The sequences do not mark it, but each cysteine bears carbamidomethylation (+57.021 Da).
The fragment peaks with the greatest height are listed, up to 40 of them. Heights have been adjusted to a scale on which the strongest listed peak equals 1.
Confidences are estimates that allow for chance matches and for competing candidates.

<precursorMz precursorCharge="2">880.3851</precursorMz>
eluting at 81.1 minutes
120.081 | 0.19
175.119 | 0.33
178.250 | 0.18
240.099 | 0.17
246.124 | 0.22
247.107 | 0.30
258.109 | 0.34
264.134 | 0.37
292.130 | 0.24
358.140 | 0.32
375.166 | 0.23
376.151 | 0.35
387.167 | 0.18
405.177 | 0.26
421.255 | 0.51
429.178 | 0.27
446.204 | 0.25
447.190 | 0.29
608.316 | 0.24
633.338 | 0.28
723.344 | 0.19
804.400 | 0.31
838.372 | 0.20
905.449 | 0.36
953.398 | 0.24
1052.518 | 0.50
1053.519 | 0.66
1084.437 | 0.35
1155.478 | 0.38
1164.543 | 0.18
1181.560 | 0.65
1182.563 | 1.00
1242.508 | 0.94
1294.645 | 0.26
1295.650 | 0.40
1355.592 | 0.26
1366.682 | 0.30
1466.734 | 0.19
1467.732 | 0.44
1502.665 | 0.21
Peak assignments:
mz,ion
120.08,imm. F
175.12,y1
240.10,b2-H2O
258.11,b2
387.17,b3-H2O
405.18,b3
608.32,y5
723.34,y6
838.37,y7
953.40,y8
1084.44,y9
1155.48,y10
1242.51,y11
1355.59,y12
1502.67,y13
Match: QEFISAMDDDFNTAR
P(correct): 99%
Modifications: none
Calculated mass: 1758.7519 Da
Share of listed intensity explained: 33%
Cleavages seen: 10 of 14
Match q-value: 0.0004
Stretches of unproven order: Q1-E2, F11-A14
Likely interfering peptide: QYTAIEFTGNPDFVR, charge 2, m/z 879.43; its peaks: b2 292.13, y3 421.26, y5 633.34, y7 804.40, y8 905.45, y9 1052.52, y10 1181.56, y11 1294.65, y13 1466.73

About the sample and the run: Species of origin: Moorella thermoacetica ATCC 39073. Sample conditions: strain: ATCC 39073. Digest: trypsin. Acquisition details: instrument Orbitrap Fusion Lumos, fragmentation HCD.